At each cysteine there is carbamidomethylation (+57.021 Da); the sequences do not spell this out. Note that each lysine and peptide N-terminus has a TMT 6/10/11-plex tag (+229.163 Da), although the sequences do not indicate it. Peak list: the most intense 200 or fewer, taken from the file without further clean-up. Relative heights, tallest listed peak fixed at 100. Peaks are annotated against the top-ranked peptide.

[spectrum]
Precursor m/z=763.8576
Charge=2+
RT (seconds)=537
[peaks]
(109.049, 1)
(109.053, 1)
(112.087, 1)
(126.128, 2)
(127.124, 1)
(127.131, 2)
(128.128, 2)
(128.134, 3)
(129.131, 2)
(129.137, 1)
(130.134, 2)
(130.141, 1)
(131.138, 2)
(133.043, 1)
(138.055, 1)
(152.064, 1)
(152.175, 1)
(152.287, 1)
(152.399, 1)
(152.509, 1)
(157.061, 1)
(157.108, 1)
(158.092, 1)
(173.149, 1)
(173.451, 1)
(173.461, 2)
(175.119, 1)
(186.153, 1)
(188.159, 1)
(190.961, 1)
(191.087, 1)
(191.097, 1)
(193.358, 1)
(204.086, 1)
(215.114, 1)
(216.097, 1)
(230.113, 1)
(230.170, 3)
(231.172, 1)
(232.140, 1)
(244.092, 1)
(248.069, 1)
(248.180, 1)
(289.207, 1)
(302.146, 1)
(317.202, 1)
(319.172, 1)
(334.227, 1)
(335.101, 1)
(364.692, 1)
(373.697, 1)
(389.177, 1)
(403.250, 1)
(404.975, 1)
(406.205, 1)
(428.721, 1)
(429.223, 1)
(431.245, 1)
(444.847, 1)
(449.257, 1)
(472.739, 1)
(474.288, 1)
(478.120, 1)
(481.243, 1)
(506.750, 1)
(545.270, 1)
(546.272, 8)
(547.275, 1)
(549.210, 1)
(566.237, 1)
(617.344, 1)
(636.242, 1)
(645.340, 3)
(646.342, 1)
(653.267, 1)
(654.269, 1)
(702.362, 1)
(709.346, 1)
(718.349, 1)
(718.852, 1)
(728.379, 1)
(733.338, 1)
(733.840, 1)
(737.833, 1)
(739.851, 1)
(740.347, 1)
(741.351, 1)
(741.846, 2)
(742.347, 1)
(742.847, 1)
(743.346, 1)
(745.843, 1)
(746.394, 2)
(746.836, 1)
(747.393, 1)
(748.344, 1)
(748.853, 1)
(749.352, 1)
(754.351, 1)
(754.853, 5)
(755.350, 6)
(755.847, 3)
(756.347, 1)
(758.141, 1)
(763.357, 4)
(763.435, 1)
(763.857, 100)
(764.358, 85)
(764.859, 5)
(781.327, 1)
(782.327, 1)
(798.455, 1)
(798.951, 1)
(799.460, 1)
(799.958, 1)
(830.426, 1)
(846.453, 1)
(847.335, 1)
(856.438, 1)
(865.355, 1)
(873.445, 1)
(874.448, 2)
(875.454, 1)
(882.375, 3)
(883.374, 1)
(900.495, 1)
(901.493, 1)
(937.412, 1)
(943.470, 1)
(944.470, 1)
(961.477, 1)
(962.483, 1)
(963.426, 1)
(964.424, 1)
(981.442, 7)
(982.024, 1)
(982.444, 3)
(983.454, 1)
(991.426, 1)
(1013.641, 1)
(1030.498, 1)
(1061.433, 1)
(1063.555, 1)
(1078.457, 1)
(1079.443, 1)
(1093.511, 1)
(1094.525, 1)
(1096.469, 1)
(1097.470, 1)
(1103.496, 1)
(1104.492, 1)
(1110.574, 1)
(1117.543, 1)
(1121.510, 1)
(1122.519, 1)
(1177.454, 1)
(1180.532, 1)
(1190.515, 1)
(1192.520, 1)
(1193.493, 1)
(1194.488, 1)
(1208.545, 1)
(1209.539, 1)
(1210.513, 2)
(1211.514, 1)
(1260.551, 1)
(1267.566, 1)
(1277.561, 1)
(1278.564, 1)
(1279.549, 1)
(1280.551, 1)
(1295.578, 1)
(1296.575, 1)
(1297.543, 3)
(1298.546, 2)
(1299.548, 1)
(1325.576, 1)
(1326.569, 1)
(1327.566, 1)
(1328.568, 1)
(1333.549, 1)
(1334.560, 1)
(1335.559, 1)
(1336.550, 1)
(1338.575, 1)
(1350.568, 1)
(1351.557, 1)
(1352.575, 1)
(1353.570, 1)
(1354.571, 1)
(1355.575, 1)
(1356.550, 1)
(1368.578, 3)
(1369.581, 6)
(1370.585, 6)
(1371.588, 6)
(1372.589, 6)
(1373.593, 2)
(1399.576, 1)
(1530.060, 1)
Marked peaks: 112.087 = Imm-R-NH3, 126.128 = reporter ion, 127.124 = reporter ion, 127.131 = reporter ion, 128.128 = reporter ion, 128.134 = reporter ion, 129.131 = reporter ion, 129.137 = reporter ion, 130.134 = reporter ion, 130.141 = reporter ion, 131.138 = reporter ion, 133.043 = Imm-C(cam), 157.108 = y1-H2O, 158.092 = y1-NH3, 175.119 = y1, 215.114 = y2-NH3, 216.097 = internal QS, 230.113 = internal TQ, 230.170 = cleaved tag, 231.172 = cleaved tag isotope, 232.140 = y2, 248.069 = internal SC, 289.207 = a1, 302.146 = y3-NH3, 317.202 = b1, 319.172 = y3, 335.101 = internal SCS, 389.177 = y4-NH3, 403.250 = a2, 406.205 = y4, 431.245 = b2, 546.272 = b3, 547.275 = b3 isotope, 549.210 = y5-NH3, 566.237 = y5, 617.344 = a4, 636.242 = y6-NH3, 645.340 = b4, 646.342 = b4 isotope, 653.267 = y6, 654.269 = y6 isotope, 728.379 = b5-H2O, 746.394 = b5, 747.393 = b5 isotope, 754.853 = p-H2O²⁺, 755.350 = p-NH3²⁺, 755.847 = p-NH3²⁺ isotope, 756.347 = p-NH3²⁺ 2nd isotope, 763.857 = p²⁺, 764.358 = p²⁺ isotope, 764.859 = p²⁺ 2nd isotope, 781.327 = y7, 782.327 = y7 isotope, 846.453 = a6, 856.438 = b6-H2O, 865.355 = y8-NH3, 874.448 = b6, 875.454 = b6 isotope, 882.375 = y8, 883.374 = y8 isotope, 943.470 = b7-H2O, 944.470 = b7-H2O isotope, 961.477 = b7, 962.483 = b7 isotope, 963.426 = y9-H2O, 964.424 = y9-NH3, 981.442 = y9, 982.444 = y9 isotope, 983.454 = y9 2nd isotope, 1078.457 = y10-H2O, 1079.443 = y10-NH3, 1093.511 = a8, 1096.469 = y10, 1097.470 = y10 isotope, 1103.496 = b8-H2O, 1104.492 = b8-NH3, 1121.510 = b8, 1122.519 = b8 isotope, 1193.493 = y11-NH3, 1194.488 = y11-NH3 isotope, 1208.545 = b9, 1209.539 = b9 isotope, 1210.513 = y11, 1211.514 = y11 isotope, 1277.561 = b10-H2O, 1295.578 = b10, 1296.575 = b10 isotope
Candidate: SNDVTQSCSSGR, near certain
Monoisotopic mass: 1525.6994 Da
Precursor mass error: +0.8 ppm
Matched intensity: 80%
Bonds covered: 11 of 11
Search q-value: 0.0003
Protein match: Endosome/lysosome-associated apoptosis and autophagy regulator 1 (ELAPOR1, Q6UXG2)
Protein positions: 801-812
Order not fixed by the main ion series: none

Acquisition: organism=Homo sapiens. Sample details: material: sperm from semen; clinical group: normal. Digestion: trypsin. Precursors were fragmented using HCD; instrument: Orbitrap Fusion.